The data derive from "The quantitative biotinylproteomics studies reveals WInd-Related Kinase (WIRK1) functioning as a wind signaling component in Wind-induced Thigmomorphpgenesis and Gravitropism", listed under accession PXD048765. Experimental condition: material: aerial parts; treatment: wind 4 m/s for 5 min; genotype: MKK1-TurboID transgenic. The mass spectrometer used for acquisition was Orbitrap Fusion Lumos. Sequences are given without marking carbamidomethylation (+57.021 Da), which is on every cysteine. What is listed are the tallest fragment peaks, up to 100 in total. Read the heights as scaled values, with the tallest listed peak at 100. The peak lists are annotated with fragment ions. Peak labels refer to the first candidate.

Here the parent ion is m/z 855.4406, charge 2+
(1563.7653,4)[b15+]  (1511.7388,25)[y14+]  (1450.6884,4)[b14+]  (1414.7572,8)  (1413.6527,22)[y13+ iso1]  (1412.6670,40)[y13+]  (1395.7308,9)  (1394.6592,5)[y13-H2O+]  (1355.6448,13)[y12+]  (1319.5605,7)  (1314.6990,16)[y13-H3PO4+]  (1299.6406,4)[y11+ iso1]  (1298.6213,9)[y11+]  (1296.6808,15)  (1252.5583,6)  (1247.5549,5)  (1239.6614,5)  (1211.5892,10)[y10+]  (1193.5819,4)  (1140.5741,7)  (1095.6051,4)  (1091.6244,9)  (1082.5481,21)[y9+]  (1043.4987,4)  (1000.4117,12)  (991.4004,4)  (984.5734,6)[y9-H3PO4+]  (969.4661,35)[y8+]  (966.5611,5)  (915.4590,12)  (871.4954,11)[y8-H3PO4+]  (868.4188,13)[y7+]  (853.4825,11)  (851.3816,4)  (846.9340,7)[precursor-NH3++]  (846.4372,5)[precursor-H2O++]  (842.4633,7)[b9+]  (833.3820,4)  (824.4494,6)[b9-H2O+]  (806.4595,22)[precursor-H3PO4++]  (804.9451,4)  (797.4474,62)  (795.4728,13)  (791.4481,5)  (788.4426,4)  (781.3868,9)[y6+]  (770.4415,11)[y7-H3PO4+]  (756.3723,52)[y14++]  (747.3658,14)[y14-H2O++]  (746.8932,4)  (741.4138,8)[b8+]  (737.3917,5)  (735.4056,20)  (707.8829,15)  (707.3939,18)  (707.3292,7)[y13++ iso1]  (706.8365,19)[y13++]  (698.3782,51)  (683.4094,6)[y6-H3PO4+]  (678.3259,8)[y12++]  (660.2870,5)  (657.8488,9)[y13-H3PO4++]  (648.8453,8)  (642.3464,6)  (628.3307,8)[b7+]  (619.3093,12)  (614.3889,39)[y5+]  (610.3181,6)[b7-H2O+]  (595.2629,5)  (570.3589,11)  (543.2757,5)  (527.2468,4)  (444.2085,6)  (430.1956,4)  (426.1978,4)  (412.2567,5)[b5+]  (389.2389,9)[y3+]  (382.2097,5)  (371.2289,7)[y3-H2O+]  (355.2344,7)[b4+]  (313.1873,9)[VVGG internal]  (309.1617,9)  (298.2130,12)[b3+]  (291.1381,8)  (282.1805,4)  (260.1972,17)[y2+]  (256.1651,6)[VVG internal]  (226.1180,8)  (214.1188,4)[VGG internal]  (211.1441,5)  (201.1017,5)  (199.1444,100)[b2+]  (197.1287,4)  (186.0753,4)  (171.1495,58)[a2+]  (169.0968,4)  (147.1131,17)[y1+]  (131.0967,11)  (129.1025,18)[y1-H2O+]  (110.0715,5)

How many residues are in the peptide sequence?
Residues: 16.

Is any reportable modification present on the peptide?
Yes. Modification entry: phosphorylation on S11.

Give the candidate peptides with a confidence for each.
#1 VVVGGSELTSS(ph)PKEIK, 99%

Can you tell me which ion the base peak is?
m/z 199.1444: b2+, the first 2 residues (VV), charge 1+.

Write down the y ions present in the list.
y1, y2, y3, y5, y6, y7, y8, y9, y10, y11, y12, y13 and y14.

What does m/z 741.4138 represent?
The peak at m/z 741.4138 belongs to b8+, i.e. the first 8 residues (VVVGGSEL), charge 1+.